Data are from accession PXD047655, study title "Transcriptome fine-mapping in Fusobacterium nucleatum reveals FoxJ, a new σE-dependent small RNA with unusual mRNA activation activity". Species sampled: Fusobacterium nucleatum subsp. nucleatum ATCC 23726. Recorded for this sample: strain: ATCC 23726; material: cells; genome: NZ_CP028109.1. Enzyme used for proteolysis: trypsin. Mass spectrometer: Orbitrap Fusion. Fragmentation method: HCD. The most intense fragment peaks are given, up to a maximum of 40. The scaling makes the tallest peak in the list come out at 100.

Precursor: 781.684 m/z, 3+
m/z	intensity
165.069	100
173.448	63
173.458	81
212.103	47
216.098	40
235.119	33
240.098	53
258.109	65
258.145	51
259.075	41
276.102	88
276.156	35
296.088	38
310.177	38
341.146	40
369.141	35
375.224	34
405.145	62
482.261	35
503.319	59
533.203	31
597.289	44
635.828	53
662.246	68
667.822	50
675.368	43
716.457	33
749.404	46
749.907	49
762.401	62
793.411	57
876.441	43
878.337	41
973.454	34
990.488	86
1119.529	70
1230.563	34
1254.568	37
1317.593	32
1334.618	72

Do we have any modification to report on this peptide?
Yep: oxidation on M1.

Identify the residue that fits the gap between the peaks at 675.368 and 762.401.
The observed gap, 87.033, agrees with the residue mass of serine (S), 87.032.

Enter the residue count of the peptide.
Residues: 20.

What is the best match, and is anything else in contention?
{"M[Oxidation]QEQEFSLSQENNSGDKVEK": "almost certain"}

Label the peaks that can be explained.
ion	m/z
b2-64	212.103
int SQ	216.098
int QE-18	240.098
int QE	258.109
y2-18	258.145
b2-17	259.075
b2	276.102
y2	276.156
b3-64	341.146
y3	375.224
b3	405.145
y4	503.319
b4	533.203
b5	662.246
y6	675.368
y7	762.401
y8	876.441
b7-18	878.337
y9-17	973.454
y9	990.488
y10	1119.529
y11-17	1230.563
y12-17	1317.593
y12	1334.618

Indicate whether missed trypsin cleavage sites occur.
1 skipped, after K17.

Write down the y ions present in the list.
y2, y3, y4, y6, y7, y8, y9, y10 and y12.

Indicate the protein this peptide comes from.
Uncharacterized protein (HMPREF0397_0003, D5R9W8), residues 1 to 20.